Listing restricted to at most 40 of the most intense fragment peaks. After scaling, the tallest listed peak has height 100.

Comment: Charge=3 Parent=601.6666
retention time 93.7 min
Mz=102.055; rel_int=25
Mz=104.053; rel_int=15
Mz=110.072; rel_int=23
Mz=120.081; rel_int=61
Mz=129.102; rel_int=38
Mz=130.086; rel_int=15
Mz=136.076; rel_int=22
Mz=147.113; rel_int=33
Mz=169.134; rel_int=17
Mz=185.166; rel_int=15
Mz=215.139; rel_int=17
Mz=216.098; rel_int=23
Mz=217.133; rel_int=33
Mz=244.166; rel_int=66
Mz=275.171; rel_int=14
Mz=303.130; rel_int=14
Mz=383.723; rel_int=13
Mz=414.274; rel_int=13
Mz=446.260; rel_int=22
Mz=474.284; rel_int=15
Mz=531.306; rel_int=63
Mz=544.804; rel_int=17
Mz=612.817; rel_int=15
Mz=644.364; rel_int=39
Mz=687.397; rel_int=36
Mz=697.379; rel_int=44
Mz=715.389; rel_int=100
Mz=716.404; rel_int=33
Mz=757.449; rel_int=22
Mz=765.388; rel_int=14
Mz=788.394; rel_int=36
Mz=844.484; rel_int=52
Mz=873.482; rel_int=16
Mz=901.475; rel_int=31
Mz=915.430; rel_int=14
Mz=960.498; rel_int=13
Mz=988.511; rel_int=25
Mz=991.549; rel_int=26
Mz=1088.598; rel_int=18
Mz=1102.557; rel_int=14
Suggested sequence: RIGFGPSPFSLTEGLPK (very high, 99%)
Monoisotopic mass: 1801.9727 Da | Cleavages seen: 10 of 16 | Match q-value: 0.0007 | From protein: Neurofilament heavy polypeptide (Nefh, P19246) | Protein positions: 410-426 | Peptide ends: one end was not made by the enzyme | Stretches of unproven order: R1-F4, P6-S7, T12-E13, G14-L15
Ions assigned:
m/z 102.055: imm. E
m/z 120.081: imm. F
m/z 129.102: y1-H2O
m/z 130.086: y1-NH3
m/z 147.113: y1
m/z 215.139: int(LT)
m/z 244.166: y2
m/z 414.274: y4
m/z 474.284: b4
m/z 531.306: b5
m/z 544.804: y10++
m/z 644.364: y6
m/z 687.397: a7
m/z 697.379: b7-H2O
m/z 715.389: b7
m/z 757.449: y7
m/z 844.484: y8
m/z 991.549: y9
m/z 1088.598: y10

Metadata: The sample originates from Mus musculus. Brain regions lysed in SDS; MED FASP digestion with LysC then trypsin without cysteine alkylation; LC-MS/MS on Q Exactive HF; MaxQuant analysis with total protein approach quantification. Sample details: strain: C57BL/10J; extract: SDS lysate, MED FASP LysC and trypsin digest. Digest: trypsin. The instrument was Q Exactive HF, and the fragmentation method was HCD.